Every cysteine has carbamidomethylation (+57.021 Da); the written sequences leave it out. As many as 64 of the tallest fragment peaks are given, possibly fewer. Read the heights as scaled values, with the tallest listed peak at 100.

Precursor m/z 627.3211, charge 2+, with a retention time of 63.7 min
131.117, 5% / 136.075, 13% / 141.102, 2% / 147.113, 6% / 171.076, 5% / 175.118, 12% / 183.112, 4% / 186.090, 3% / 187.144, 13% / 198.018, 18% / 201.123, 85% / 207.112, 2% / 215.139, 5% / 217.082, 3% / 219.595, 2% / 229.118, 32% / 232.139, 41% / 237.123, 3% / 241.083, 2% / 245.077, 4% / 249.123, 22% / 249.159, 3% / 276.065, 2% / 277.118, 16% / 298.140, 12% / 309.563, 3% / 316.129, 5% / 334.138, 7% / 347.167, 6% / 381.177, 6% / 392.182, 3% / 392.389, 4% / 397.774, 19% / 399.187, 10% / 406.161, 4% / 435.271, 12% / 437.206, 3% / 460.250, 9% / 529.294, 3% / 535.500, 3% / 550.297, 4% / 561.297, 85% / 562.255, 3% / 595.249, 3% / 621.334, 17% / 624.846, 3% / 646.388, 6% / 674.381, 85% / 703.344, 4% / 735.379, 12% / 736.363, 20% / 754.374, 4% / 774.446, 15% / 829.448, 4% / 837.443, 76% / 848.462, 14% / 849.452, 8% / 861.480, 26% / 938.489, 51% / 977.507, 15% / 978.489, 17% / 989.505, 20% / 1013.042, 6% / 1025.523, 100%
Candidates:
  DLSTYITLDGR - 99%
Modifications: none
Intensity explained: 63%
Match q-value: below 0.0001
Neutral mass: 1252.628 Da
Order not fixed by the main ion series: D1-L2
Marked peaks: 175.118 y1+; 232.139 y2+; 347.167 y3+; 460.250 y4+; 561.297 y5+; 674.381 y6+; 837.443 y7+; 938.489 y8+; 1025.523 y9+; 229.118 b2+; 298.140 b3-H2O+; 399.187 b4-H2O+; 562.255 b5-H2O+; 201.123 a2+; 187.144 int. IT-CO; 215.139 int. IT; 136.075 immonium Y

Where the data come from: The biological material was derived from Schistosoma mansoni. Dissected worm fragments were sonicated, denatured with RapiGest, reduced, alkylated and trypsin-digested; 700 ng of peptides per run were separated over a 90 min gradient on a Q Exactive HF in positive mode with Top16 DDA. Protein cleavage by trypsin. Mass spectrometer: Q Exactive HF.